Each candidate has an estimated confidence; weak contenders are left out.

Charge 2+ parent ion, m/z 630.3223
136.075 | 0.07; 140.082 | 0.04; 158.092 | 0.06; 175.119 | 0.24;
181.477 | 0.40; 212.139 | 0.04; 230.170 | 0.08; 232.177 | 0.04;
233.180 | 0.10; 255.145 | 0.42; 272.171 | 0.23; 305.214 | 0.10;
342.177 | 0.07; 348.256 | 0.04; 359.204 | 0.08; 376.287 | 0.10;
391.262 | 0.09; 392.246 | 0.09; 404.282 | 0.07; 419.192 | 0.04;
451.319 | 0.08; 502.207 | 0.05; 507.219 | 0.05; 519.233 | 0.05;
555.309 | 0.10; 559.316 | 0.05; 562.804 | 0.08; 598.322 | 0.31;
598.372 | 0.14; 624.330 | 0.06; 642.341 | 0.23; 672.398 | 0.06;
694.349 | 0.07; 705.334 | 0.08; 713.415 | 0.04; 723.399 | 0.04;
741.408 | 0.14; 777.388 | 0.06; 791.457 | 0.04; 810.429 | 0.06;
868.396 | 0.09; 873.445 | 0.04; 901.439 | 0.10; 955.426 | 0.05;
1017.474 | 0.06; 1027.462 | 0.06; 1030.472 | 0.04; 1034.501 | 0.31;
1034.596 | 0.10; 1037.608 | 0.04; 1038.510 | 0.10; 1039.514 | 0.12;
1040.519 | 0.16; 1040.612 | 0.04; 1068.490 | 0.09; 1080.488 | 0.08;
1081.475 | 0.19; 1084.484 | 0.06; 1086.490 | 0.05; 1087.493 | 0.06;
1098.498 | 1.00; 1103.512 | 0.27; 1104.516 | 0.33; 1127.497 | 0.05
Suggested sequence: [TMTpro]-SYSVC[Carbamidomethyl]SPR
Confidence: near certain
Mods: a TMTpro tag on the N-terminus and carbamidomethylation on C5; Elemental formula: C47[13C]7H87N13[15N]2O17S; Calculated mass: 1258.6301 Da; Error: -0.0 ppm; Matched intensity: 31%; Neutral mass: 1258.630 Da; Stretches of unproven order: none
Annotated peaks: 255.145: y2-NH3 | 175.119: y1 | 272.171: y2 | 642.341: b3 | 741.408: b4 | 305.214: intact tag | 555.309: b2 | 901.439: b5 | 392.246: b1 | 868.396: y7 | 359.204: y3 | 705.334: y6 | 136.075: imm Y | 342.177: y3-NH3 | 624.330: b3-H2O | 158.092: y1-NH3 | 519.233: y4 | 502.207: y4-NH3 | 873.445: a5 | 713.415: a4 | 723.399: b4-H2O

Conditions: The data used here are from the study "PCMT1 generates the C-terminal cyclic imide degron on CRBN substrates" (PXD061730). The study covers Homo sapiens and Mus musculus. Recorded for this sample: run type: fraction series; material: hippocampus; tmt channels: wild type and Crbn knockout mice (4 each); fraction: 7. Digestion of the proteins employed trypsin. Instrument: Orbitrap Eclipse (fragmentation by HCD).